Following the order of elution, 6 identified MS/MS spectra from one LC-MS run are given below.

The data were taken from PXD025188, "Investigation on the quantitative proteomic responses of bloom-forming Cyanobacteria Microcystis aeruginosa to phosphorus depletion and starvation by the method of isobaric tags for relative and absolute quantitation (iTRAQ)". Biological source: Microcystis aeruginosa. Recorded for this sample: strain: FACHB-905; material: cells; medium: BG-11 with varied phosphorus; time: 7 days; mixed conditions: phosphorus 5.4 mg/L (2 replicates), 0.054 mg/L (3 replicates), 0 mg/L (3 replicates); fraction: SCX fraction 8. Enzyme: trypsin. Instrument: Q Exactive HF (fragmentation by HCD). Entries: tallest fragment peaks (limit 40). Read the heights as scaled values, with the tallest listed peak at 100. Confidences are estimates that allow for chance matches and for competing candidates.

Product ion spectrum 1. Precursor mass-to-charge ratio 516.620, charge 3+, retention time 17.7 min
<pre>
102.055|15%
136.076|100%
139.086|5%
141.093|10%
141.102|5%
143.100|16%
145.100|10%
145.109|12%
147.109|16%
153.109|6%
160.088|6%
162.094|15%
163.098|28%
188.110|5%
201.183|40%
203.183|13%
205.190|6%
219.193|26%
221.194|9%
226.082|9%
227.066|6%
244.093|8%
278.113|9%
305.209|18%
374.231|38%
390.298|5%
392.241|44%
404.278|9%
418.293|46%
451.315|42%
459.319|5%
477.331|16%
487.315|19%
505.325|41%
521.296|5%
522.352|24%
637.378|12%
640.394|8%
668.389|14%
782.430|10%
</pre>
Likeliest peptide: (itraq8)-SLYNEDAK(itraq8) (98%)
PTMs: an iTRAQ 8-plex tag on the N-terminus and an iTRAQ 8-plex tag on K8 | Molecular formula: C54[13C]14H110N16[15N]2O22 | Monoisotopic mass: 1546.8452 Da | Explained intensity: 53% | Neutral mass: 1546.838 Da | Order taken from the database: none
Marked peaks:
| m/z | ion |
|---|---|
| 102.055 | immonium E |
| 136.076 | immonium Y |
| 226.082 | int NE-H2O |
| 244.093 | int NE |
| 278.113 | int YN |
| 305.209 | tag ion |
| 392.241 | b1 |
| 451.315 | y1 |
| 477.331 | a2 |
| 487.315 | b2-H2O |
| 505.325 | b2 |
| 522.352 | y2 |
| 637.378 | y3 |
| 640.394 | a3 |
| 668.389 | b3 |
| 782.430 | b4 |

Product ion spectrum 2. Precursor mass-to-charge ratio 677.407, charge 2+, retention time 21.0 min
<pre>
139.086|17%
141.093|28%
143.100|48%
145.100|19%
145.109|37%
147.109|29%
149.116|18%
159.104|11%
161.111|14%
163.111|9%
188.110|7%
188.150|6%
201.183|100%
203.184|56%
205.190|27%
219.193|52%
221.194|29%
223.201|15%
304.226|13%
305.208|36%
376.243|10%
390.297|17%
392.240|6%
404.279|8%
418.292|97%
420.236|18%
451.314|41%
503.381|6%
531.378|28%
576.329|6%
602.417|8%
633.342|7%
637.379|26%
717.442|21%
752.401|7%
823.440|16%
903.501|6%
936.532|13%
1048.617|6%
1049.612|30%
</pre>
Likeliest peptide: (itraq8)-LIADGEK(itraq8) (85%)
PTMs: an iTRAQ 8-plex tag on the N-terminus and an iTRAQ 8-plex tag on K7 | Molecular formula: C46[13C]14H104N14[15N]2O18 | Monoisotopic mass: 1352.8125 Da | Explained intensity: 34% | Neutral mass: 1352.799 Da | Order taken from the database: G5-E6
Marked peaks:
| m/z | ion |
|---|---|
| 305.208 | tag ion |
| 390.297 | a1 |
| 418.292 | b1 |
| 451.314 | y1 |
| 503.381 | a2 |
| 531.378 | b2 |
| 602.417 | b3 |
| 637.379 | y3 |
| 717.442 | b4 |
| 752.401 | y4 |
| 823.440 | y5 |
| 903.501 | b6 |
| 936.532 | y6 |

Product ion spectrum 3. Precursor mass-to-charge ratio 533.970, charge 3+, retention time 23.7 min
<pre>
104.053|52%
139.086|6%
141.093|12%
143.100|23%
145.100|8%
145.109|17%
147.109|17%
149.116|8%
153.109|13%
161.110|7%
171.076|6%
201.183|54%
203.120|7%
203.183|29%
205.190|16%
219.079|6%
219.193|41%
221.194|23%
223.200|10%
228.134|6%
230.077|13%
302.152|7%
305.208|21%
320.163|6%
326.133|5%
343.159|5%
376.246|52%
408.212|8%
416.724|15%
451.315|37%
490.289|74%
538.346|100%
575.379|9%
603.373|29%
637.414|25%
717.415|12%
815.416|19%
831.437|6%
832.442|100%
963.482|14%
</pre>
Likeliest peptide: (itraq8)-ANLNDMVSK(itraq8) (99%)
PTMs: an iTRAQ 8-plex tag on the N-terminus and an iTRAQ 8-plex tag on K9 | Molecular formula: C54[13C]14H118N18[15N]2O21S | Monoisotopic mass: 1598.8912 Da | Explained intensity: 62% | Neutral mass: 1598.888 Da | Order taken from the database: none
Marked peaks:
| m/z | ion |
|---|---|
| 104.053 | immonium M |
| 228.134 | int NL |
| 230.077 | int ND |
| 305.208 | tag ion |
| 343.159 | int LND |
| 376.246 | b1 |
| 451.315 | y1 |
| 490.289 | b2 |
| 538.346 | y2 |
| 575.379 | a3 |
| 603.373 | b3 |
| 637.414 | y3 |
| 717.415 | b4 |
| 815.416 | b5-NH3 |
| 832.442 | b5 |
| 963.482 | b6 |

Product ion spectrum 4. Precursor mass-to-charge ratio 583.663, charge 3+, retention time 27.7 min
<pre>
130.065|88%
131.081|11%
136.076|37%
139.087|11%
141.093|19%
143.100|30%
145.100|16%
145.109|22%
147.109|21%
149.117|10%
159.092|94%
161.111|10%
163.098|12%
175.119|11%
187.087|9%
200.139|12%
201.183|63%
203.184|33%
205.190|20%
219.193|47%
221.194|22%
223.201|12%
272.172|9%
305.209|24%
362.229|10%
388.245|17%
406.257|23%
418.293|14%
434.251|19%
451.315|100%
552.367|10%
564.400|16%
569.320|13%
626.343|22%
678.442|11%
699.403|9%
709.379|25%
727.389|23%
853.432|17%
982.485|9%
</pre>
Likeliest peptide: (itraq8)-TYGTWSANIK(itraq8) (98%)
PTMs: an iTRAQ 8-plex tag on the N-terminus and an iTRAQ 8-plex tag on K10 | Molecular formula: C66[13C]14H125N19[15N]2O22 | Monoisotopic mass: 1747.9718 Da | Explained intensity: 41% | Neutral mass: 1747.967 Da | Order taken from the database: W5-A7
Marked peaks:
| m/z | ion |
|---|---|
| 136.076 | immonium Y |
| 159.092 | immonium W |
| 305.209 | tag ion |
| 406.257 | b1 |
| 451.315 | y1 |
| 564.400 | y2 |
| 569.320 | b2 |
| 626.343 | b3 |
| 678.442 | y3 |
| 709.379 | b4-H2O |
| 727.389 | b4 |
| 982.485 | b6-H2O |

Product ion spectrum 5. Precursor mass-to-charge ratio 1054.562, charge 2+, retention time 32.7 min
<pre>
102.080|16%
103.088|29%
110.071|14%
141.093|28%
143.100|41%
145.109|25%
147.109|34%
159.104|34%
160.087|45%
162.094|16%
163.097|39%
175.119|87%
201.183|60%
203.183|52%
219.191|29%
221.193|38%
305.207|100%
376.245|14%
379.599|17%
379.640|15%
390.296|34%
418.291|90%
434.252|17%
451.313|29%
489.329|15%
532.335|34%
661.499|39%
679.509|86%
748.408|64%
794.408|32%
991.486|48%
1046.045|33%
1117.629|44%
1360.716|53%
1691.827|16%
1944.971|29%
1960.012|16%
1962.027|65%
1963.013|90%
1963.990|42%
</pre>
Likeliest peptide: (itraq8)-LNTDENPIIASQYGIR (90%)
PTMs: an iTRAQ 8-plex tag on the N-terminus | Molecular formula: C85[13C]7H150N25[15N]O30 | Monoisotopic mass: 2107.1216 Da | Explained intensity: 32% | Neutral mass: 2107.109 Da | Order taken from the database: T3-D4, E5-N6, P7-I9, A10-I15
Marked peaks:
| m/z | ion |
|---|---|
| 175.119 | y1 |
| 390.296 | a1 |
| 418.291 | b1 |
| 532.335 | b2 |
| 748.408 | b4 |
| 794.408 | y7 |
| 991.486 | b6 |
| 1046.045 | prec-NH3²⁺ |
| 1117.629 | y10 |
| 1360.716 | y12 |

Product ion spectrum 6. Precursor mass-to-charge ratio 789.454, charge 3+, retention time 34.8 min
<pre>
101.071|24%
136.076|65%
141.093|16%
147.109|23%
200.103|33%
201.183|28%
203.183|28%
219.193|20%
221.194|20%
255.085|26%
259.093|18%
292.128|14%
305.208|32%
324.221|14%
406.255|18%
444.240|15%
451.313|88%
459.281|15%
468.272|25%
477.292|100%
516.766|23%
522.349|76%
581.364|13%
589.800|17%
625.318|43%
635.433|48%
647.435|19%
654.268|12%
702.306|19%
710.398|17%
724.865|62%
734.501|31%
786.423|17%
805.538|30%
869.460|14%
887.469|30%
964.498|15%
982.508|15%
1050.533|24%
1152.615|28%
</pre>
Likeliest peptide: (itraq8)-TAPPDTYQAQALAVLAK(itraq8) (99%)
PTMs: an iTRAQ 8-plex tag on the N-terminus and an iTRAQ 8-plex tag on K17 | Molecular formula: C93[13C]14H176N26[15N]2O31 | Monoisotopic mass: 2365.3467 Da | Explained intensity: 58% | Neutral mass: 2365.340 Da | Order taken from the database: P3-D5, Q8-L12
Marked peaks:
| m/z | ion |
|---|---|
| 101.071 | immonium Q |
| 136.076 | immonium Y |
| 200.103 | int QA |
| 292.128 | int YQ |
| 305.208 | tag ion |
| 406.255 | b1 |
| 451.313 | y1 |
| 459.281 | b2-H2O |
| 477.292 | b2 |
| 522.349 | y2 |
| 635.433 | y3 |
| 702.306 | int PPDTYQ |
| 734.501 | y4 |
| 786.423 | b5 |
| 805.538 | y5 |
| 869.460 | b6-H2O |
| 887.469 | b6 |
| 1050.533 | b7 |